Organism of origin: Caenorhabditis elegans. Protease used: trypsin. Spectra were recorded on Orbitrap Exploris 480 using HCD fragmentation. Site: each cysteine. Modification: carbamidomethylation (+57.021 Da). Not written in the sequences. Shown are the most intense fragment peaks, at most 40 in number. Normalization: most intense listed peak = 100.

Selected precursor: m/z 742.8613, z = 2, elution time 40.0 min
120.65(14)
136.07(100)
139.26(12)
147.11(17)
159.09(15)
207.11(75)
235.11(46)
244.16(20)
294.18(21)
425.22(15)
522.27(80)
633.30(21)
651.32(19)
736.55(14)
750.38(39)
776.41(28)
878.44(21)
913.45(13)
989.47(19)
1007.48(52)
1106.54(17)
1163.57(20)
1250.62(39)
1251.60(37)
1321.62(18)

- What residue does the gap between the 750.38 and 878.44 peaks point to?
  Observed 128.06, residue mass 128.06, matched to glutamine (Q).

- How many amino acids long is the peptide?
  It has 13 residues.

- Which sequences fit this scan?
  YASGVEQVEPMFK
Match confidence: almost certain, 99%

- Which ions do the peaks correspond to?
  [(136.07, "imm Y"), (522.27, "y4+"), (207.11, "a2+"), (1007.48, "y8+"), (235.11, "b2+"), (750.38, "y6+"), (878.44, "y7+"), (294.18, "y2+"), (633.30, "y5-H2O+"), (1163.57, "y10+"), (989.47, "y8-H2O+"), (651.32, "y5+"), (1321.62, "y12+"), (147.11, "y1+"), (1106.54, "y9+"), (425.22, "y3+")]

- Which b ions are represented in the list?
  b2.